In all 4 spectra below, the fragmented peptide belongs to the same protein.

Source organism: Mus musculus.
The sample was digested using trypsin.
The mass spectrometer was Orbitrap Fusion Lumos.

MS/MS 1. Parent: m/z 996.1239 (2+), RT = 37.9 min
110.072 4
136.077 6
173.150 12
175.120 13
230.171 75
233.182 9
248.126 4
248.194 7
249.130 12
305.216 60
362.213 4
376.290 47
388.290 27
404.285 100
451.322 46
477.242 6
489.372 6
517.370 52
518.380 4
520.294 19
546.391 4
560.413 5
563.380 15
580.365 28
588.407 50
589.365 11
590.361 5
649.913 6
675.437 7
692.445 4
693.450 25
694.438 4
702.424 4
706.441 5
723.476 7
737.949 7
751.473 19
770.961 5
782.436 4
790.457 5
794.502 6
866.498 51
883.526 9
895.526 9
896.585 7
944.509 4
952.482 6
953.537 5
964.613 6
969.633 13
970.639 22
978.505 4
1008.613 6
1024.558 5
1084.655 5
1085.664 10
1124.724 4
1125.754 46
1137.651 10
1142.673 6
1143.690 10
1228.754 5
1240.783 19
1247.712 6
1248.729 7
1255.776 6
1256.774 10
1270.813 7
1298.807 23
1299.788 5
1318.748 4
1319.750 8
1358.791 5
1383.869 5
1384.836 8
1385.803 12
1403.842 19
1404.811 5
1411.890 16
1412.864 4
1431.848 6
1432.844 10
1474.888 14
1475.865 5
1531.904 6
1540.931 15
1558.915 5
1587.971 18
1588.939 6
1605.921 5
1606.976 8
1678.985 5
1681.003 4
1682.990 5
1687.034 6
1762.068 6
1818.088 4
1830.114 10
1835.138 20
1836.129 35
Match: [TMTpro]-VLAYDK[TMTpro]LEK[TMTpro] [near certain]
Annotated peaks: 451.32 [y(1)], 580.37 [y(2)], 693.45 [y(3)], 1125.75 [y(4)], 563.38 [y(4)^2], 1240.78 [y(5)], 1403.84 [y(6)], 702.42 [y(6)^2], 1474.89 [y(7)], 737.95 [y(7)^2], 1587.97 [y(8)], 404.29 [b(1)], 517.37 [b(2)], 588.41 [b(3)], 751.47 [b(4)], 866.50 [b(5)], 1298.81 [b(6)], 649.91 [b(6)^2], 1411.89 [b(7)], 706.44 [b(7)^2], 1540.93 [b(8)], 770.96 [b(8)^2], 675.44 [y(3)-18], 376.29 [a(1)], 489.37 [a(2)], 560.41 [a(3)], 723.48 [a(4)], 1270.81 [a(6)], 782.44 [internal AYDK[TMTpro]], 136.08 [immonium Y], 305.22 [cleaved tag]

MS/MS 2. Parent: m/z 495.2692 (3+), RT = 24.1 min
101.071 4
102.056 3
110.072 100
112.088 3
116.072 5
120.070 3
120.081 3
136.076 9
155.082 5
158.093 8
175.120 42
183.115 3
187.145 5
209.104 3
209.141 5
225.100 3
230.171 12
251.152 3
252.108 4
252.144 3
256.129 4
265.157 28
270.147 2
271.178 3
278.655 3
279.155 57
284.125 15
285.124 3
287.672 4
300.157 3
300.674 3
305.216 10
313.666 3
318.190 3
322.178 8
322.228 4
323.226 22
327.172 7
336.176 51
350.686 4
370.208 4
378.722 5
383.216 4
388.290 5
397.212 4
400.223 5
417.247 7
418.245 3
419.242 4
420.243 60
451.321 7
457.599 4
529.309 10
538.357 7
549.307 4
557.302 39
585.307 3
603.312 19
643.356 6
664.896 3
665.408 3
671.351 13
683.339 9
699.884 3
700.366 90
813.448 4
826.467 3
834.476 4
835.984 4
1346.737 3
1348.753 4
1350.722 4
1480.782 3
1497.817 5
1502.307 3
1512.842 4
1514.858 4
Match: [TMTpro]-DHNIPGELER [near certain]
Annotated peaks: 175.12 [y(1)], 417.25 [y(3)], 603.31 [y(5)], 700.37 [y(6)], 350.69 [y(6)^2], 813.45 [y(7)], 420.24 [b(1)], 557.30 [b(2)], 279.16 [b(2)^2], 671.35 [b(3)], 336.18 [b(3)^2], 158.09 [y(1)-17], 400.22 [y(3)-17], 585.31 [y(5)-18], 683.34 [y(6)-17], 270.15 [b(2)-18^2], 327.17 [b(3)-18^2], 529.31 [a(2)], 643.36 [a(3)], 155.08 [internal PG], 252.11 [internal HN], 284.13 [internal PGE], 300.16 [internal GEL], 397.21 [internal IPGE], 102.06 [immonium E], 110.07 [immonium H], 112.09 [immonium R-17], 305.22 [cleaved tag]

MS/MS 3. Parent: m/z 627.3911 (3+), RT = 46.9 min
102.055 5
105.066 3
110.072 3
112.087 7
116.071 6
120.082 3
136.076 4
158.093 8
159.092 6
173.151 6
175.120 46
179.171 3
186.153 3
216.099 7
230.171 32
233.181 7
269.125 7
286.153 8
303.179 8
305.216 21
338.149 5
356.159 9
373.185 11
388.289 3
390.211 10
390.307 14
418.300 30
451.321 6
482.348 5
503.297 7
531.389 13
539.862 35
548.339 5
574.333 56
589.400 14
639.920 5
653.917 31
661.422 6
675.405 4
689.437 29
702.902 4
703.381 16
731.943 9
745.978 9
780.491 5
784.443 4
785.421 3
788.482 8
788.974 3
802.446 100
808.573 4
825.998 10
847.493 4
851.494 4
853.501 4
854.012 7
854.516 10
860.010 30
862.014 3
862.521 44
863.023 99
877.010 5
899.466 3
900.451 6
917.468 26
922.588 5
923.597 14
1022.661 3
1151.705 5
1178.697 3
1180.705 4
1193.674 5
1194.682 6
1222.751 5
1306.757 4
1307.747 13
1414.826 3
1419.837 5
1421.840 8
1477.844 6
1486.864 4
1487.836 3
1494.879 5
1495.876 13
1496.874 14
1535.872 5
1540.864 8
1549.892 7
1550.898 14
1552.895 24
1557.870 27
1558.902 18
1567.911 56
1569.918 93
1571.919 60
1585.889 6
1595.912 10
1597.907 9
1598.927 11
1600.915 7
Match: [TMTpro]-LLK[TMTpro]DVEALSQR [near certain]
Annotated peaks: 175.12 [y(1)], 303.18 [y(2)], 390.21 [y(3)], 503.30 [y(4)], 574.33 [y(5)], 703.38 [y(6)], 802.45 [y(7)], 917.47 [y(8)], 418.30 [b(1)], 531.39 [b(2)], 482.35 [b(3)^2], 539.86 [b(4)^2], 589.40 [b(5)^2], 653.92 [b(6)^2], 689.44 [b(7)^2], 745.98 [b(8)^2], 158.09 [y(1)-17], 286.15 [y(2)-17], 373.19 [y(3)-17], 784.44 [y(7)-18], 785.42 [y(7)-17], 899.47 [y(8)-18], 900.45 [y(8)-17], 780.49 [b(9)-18^2], 390.31 [a(1)], 661.42 [internal LK[TMTpro]D], 102.06 [immonium E], 112.09 [immonium R-17], 305.22 [cleaved tag]

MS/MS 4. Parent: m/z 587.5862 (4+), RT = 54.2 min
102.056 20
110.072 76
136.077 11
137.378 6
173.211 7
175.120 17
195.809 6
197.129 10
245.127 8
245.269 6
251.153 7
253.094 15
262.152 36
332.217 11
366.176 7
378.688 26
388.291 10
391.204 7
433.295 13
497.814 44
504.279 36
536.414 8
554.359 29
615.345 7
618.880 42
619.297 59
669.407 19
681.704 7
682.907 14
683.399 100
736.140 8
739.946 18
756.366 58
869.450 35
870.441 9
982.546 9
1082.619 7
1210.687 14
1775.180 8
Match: [TMTpro]-K[TMTpro]QELEEILHDLESR [near certain]
Annotated peaks: 175.12 [y(1)], 262.15 [y(2)], 504.28 [y(4)], 619.30 [y(5)], 756.37 [y(6)], 378.69 [y(6)^2], 869.45 [y(7)], 982.55 [y(8)], 433.30 [b(2)^2], 497.81 [b(3)^2], 554.36 [b(4)^2], 618.88 [b(5)^2], 683.40 [b(6)^2], 739.95 [b(7)^2], 615.35 [b(10)^3], 245.13 [y(2)-17], 251.15 [internal LH], 253.09 [internal HD], 366.18 [internal LHD], 102.06 [immonium E], 110.07 [immonium H]

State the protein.
Myosin-10 (Myh10, Q61879).